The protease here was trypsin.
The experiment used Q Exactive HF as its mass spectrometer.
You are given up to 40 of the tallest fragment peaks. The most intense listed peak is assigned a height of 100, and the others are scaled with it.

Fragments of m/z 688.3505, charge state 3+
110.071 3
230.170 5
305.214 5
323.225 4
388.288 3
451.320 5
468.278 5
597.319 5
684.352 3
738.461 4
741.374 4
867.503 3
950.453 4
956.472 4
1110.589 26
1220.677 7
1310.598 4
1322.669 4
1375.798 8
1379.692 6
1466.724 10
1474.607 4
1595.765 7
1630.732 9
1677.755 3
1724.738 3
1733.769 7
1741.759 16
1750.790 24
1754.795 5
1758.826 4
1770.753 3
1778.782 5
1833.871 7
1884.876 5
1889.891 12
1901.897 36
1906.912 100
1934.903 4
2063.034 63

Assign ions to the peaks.
- 451.320: y1 +K(tmtpro)
- 738.461: y3 +MR
- 867.503: y4 +E
- 1110.589: y7 +GGE
- 1322.669: y9 +PD
- 1379.692: y10 +G
- 1466.724: y11 +S
- 1595.765: y12 +E
- 468.278: b1 +(tmtpro)-Y
- 597.319: b2 +E
- 684.352: b3 +S
- 741.374: b4 +G
- 2063.034: precursor
- 305.214: cleaved tag

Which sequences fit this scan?
(tmtpro)-YESGPDGGEEMRK(tmtpro) - 99%

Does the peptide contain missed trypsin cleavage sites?
Uncut after R12; total 1.

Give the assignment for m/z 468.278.
Peak at m/z 468.278, assigned b1: the first residue (Y), charge 1+.